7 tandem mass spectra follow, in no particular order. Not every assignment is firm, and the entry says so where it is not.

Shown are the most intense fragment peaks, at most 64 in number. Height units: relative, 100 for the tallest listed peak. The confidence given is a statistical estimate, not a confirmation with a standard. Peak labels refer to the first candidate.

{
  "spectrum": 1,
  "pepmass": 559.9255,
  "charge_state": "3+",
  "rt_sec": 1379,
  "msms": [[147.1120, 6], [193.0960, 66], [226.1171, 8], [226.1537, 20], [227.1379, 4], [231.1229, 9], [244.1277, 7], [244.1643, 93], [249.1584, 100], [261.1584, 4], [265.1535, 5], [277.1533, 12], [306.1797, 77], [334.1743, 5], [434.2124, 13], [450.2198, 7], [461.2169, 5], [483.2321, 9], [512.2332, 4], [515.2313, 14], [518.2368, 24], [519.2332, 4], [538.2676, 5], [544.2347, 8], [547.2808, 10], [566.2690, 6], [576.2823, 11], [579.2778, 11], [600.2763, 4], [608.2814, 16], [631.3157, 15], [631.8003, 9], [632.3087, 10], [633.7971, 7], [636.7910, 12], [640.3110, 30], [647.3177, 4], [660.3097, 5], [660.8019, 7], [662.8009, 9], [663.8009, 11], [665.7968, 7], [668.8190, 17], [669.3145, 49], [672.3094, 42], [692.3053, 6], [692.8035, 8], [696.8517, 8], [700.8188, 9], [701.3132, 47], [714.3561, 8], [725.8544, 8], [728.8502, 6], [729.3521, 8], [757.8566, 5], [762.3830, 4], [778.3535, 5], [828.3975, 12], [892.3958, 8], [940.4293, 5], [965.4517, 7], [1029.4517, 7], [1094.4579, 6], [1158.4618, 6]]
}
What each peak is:
m/z 147.1120: y1 +K
m/z 244.1643: y2 +P
m/z 461.2169: y4 +GC[Carbamidomethyl]
m/z 518.2368: y5 +G
m/z 631.3157: y6 +L
m/z 778.3535: y7 +M[Oxidation]
m/z 892.3958: y8 +N
m/z 1029.4517: y9 +H
m/z 515.2313: y9++
m/z 608.2814: y10++ +K[Carboxymethyl]
m/z 665.7968: y11++ +D
m/z 701.3132: y12++ +A
m/z 757.8566: y13++ +I
m/z 277.1533: b2 +YI
m/z 226.1537: y2-H2O
m/z 227.1379: y2-NH3
m/z 714.3561: y7-CH4SO
m/z 828.3975: y8-CH4SO
m/z 965.4517: y9-CH4SO
m/z 483.2321: y9-CH4SO++
m/z 576.2823: y10-CH4SO++
m/z 633.7971: y11-CH4SO++
m/z 669.3145: y12-CH4SO++
m/z 692.3053: y12-H2O++
m/z 692.8035: y12-NH3++
m/z 725.8544: y13-CH4SO++
m/z 600.2763: b10-H2O++
m/z 249.1584: a2
Assignment: YIADK[Carboxymethyl]HNM[Oxidation]LGGC[Carbamidomethyl]PK, fair
Neutral mass: 1676.755 Da

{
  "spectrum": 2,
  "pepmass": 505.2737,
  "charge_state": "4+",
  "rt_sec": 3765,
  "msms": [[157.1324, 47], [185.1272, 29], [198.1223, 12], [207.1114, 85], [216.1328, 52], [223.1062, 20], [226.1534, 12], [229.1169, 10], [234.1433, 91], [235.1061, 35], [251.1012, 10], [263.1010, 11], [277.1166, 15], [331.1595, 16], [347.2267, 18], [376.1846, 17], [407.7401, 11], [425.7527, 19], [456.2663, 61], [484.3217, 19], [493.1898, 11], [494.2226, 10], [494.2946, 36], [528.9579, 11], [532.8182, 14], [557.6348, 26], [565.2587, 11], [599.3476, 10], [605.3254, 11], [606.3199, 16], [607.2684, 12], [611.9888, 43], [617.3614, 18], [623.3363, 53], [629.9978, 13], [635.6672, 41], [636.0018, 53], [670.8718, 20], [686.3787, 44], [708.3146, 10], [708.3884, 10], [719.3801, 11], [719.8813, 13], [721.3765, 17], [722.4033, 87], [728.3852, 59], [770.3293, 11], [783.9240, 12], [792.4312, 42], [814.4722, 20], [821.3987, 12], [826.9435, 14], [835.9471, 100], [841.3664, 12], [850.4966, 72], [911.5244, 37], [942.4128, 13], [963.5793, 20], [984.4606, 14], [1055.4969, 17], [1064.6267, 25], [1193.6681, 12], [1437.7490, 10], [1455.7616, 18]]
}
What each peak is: nothing assigned
Assignment: unknown
Neutral mass: 2017.066 Da

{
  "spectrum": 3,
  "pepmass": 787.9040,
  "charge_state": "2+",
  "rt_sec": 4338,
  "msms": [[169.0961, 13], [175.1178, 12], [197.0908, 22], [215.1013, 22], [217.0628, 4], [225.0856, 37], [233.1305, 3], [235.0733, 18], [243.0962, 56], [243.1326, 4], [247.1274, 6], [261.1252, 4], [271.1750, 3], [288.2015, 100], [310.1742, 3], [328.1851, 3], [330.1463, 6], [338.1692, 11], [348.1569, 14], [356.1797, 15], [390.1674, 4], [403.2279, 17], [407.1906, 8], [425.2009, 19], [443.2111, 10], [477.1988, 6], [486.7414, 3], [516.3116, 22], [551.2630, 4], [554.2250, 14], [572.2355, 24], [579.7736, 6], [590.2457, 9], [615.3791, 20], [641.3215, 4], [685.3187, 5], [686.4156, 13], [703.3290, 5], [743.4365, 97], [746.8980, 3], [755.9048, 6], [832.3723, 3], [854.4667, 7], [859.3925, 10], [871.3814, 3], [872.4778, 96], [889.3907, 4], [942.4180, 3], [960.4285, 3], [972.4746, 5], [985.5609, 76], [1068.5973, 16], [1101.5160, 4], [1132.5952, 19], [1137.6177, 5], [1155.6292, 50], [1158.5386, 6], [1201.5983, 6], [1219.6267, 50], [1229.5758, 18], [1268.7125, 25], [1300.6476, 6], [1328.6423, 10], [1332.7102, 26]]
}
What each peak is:
m/z 175.1178: y1 +R
m/z 288.2015: y2 +I
m/z 403.2279: y3 +D
m/z 516.3116: y4 +L
m/z 615.3791: y5 +V
m/z 686.4156: y6 +A
m/z 743.4365: y7 +G
m/z 872.4778: y8 +E
m/z 985.5609: y9 +L
m/z 1132.5952: y10 +M[Oxidation]
m/z 1219.6267: y11 +S
m/z 1332.7102: y12 +I
m/z 243.0962: b2 +[Acetyl]-AE
m/z 356.1797: b3 +I
m/z 443.2111: b4 +S
m/z 590.2457: b5 +M[Oxidation]
m/z 703.3290: b6 +L
m/z 832.3723: b7 +E
m/z 889.3907: b8 +G
m/z 960.4285: b9 +A
m/z 271.1750: y2-NH3
m/z 854.4667: y8-H2O
m/z 1068.5973: y10-CH4SO
m/z 1155.6292: y11-CH4SO
m/z 1268.7125: y12-CH4SO
m/z 225.0856: b2-H2O
m/z 338.1692: b3-H2O
m/z 425.2009: b4-H2O
m/z 572.2355: b5-H2O
m/z 685.3187: b6-H2O
m/z 871.3814: b8-H2O
m/z 942.4180: b9-H2O
m/z 215.1013: a2
m/z 328.1851: a3
m/z 755.9048: parent-CH4SO++
m/z 217.0628: internal SM[Oxidation]-H2O
m/z 233.1305: internal M[Oxidation]L-CO
m/z 235.0733: internal SM[Oxidation]
m/z 243.1326: internal EI
m/z 261.1252: internal M[Oxidation]L
m/z 330.1463: internal ISM[Oxidation]-H2O
m/z 348.1569: internal ISM[Oxidation]
m/z 390.1674: internal M[Oxidation]LE
m/z 477.1988: internal EISM[Oxidation]
Assignment: [Acetyl]-AEISM[Oxidation]LEGAVLDIR, fair
Neutral mass: 1573.793 Da

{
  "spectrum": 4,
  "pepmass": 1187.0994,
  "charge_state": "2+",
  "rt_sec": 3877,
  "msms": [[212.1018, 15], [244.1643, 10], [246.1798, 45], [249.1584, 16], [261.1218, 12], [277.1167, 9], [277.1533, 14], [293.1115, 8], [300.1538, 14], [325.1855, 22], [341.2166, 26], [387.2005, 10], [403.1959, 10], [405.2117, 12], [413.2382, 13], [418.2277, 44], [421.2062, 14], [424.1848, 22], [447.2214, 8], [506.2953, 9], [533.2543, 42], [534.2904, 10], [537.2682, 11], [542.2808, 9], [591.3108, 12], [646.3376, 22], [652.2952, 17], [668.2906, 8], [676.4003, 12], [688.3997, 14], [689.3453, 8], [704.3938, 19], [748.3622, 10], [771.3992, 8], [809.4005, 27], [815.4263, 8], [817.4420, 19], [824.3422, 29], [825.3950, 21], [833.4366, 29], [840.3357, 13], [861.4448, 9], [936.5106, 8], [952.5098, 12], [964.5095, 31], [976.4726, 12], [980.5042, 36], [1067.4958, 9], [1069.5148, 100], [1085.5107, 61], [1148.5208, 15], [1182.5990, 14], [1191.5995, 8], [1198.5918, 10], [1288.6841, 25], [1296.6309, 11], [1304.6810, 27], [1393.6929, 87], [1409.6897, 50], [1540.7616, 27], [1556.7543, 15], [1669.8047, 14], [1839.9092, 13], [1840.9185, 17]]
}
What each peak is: nothing assigned
Assignment: unidentified
Neutral mass: 2372.184 Da

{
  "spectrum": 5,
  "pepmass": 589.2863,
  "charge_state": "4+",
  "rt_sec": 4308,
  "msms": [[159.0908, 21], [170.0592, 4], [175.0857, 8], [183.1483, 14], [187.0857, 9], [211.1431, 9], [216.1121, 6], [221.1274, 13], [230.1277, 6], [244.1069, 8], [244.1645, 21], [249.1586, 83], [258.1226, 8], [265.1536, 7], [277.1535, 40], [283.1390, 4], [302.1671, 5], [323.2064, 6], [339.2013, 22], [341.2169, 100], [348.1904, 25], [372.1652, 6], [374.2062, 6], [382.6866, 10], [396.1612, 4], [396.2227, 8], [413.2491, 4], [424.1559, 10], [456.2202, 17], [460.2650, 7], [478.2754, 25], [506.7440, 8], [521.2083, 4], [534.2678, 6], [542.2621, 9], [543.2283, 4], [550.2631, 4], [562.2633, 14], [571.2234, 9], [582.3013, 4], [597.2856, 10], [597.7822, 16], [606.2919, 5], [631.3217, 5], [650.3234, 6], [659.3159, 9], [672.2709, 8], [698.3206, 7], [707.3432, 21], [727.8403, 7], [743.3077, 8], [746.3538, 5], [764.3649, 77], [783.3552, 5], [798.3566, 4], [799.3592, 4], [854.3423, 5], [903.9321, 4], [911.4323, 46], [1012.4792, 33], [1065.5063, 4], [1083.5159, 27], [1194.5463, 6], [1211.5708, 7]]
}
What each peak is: nothing assigned
Assignment: unassigned
Neutral mass: 2353.116 Da

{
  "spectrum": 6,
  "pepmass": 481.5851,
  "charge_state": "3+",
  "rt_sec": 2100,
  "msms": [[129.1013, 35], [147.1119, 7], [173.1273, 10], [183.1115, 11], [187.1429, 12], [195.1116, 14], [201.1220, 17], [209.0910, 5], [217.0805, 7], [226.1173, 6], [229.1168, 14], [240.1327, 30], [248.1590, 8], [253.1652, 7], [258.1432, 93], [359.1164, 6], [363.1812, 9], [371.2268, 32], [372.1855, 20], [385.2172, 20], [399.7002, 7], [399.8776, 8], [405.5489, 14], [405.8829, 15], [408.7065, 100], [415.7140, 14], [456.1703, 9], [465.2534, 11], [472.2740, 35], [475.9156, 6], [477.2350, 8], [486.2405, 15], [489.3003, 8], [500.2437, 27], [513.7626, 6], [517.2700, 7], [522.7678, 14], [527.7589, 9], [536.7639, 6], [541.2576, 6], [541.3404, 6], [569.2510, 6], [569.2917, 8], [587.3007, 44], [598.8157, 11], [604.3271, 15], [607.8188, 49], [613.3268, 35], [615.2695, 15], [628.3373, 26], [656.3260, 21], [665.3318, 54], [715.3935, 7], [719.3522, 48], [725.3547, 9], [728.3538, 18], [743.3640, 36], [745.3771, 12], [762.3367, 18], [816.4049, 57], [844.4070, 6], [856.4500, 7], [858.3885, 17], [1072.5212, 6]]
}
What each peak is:
m/z 147.1119: y1 +K
m/z 258.1432: y2 +E[Dehydrated]
m/z 371.2268: y3 +I
m/z 472.2740: y4 +T
m/z 587.3007: y5 +D
m/z 715.3935: y6 +K
m/z 415.7140: y7++ +D
m/z 607.8188: y10++ +LRD
m/z 405.5489: y10+++
m/z 665.3318: y11++ +D
m/z 229.1168: b2 +LD
m/z 613.3268: b5 +LRD
m/z 728.3538: b6 +D
m/z 856.4500: b7 +K
m/z 486.2405: b8++ +D
m/z 1072.5212: b9 +T
m/z 536.7639: b9++
m/z 129.1013: y1-H2O
m/z 240.1327: y2-H2O
m/z 569.2917: y5-H2O
m/z 598.8157: y10-H2O++
m/z 656.3260: y11-H2O++
m/z 477.2350: b8-H2O++
m/z 527.7589: b9-H2O++
m/z 201.1220: a2
m/z 217.0805: internal DT
m/z 385.2172: internal DLR
m/z 500.2437: internal DLRD
m/z 405.8829: y10+++ iso1
Assignment: LDLRDDKDTIE[Dehydrated]K, good
Calculated monoisotopic mass: 1441.7413 Da | Precursor mass error: -5.4 ppm | Bond coverage: 9 of 11 | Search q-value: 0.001 | Neutral mass: 1441.733 Da

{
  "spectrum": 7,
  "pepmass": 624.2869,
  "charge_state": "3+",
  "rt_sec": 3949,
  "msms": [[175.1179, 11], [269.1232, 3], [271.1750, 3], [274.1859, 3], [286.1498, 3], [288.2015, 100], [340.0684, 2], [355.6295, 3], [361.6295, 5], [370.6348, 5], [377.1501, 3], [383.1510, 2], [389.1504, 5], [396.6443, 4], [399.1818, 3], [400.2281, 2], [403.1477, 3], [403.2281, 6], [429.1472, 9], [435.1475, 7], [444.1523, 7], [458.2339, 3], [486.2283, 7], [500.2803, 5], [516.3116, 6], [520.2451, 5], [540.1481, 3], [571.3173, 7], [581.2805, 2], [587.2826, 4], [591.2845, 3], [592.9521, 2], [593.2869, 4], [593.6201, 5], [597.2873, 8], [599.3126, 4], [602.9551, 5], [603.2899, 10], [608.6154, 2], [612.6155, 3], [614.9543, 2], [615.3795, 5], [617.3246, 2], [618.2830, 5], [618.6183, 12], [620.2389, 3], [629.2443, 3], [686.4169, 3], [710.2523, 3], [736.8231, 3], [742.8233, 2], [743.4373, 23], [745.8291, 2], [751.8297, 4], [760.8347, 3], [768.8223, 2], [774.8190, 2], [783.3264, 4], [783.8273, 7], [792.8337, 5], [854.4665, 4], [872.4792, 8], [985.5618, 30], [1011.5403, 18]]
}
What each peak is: nothing assigned
Assignment: unassigned
Neutral mass: 1869.839 Da

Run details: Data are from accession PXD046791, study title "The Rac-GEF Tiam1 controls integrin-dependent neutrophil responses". The analysed material came from Mus musculus. GST-Rac1-G15A pull-down on glutathione beads from fMLP-treated neutrophils; short SDS-PAGE, in-gel trypsin digestion, high-pH reversed-phase fractionation into four fractions (Oasis HLB tips); nanoLC-MS/MS on Orbitrap with FAIMS-Pro. Recorded for this sample: material: neutrophils; treatment: fMLP; bait GST-Rac1-G15A; extract: GST-Rac1-G15A pull-down, high-pH reversed-phase fractions. Proteolytic enzyme: trypsin. Precursors were fragmented using HCD; instrument: Orbitrap Fusion Lumos.